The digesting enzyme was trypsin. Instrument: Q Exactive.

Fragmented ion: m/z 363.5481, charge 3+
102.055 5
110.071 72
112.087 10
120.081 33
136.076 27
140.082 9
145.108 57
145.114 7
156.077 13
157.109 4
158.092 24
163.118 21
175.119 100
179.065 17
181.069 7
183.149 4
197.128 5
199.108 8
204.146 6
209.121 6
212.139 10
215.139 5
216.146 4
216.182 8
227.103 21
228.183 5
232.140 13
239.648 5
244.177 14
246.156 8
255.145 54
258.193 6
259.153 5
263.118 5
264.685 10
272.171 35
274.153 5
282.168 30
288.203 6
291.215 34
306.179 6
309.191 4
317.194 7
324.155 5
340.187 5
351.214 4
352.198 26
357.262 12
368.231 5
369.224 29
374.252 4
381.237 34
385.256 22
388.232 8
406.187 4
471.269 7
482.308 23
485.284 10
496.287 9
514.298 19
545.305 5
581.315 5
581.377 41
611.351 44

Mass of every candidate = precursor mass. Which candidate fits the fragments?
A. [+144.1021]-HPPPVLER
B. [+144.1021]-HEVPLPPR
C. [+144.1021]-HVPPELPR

Answer: C
Matched b and y ions stand at 2 for A, 5 for B and 9 for C.

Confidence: 99%
Explained peaks: 175.119 [y1], 272.171 [y2], 385.256 [y3], 514.298 [y4], 611.351 [y5], 306.179 [y5(2+)], 282.168 [b1], 381.237 [b2], 239.648 [b3(2+)], 157.109 [y1-18], 158.092 [y1-17], 255.145 [y2-17], 368.231 [y3-17], 496.287 [y4-18], 197.128 [int VP], 199.108 [int PE-28], 227.103 [int PE], 324.155 [int PPE], 340.187 [int PEL], 102.055 [E immonium], 110.071 [H immonium], 112.087 [R-17 immonium], 145.108 [tag ion]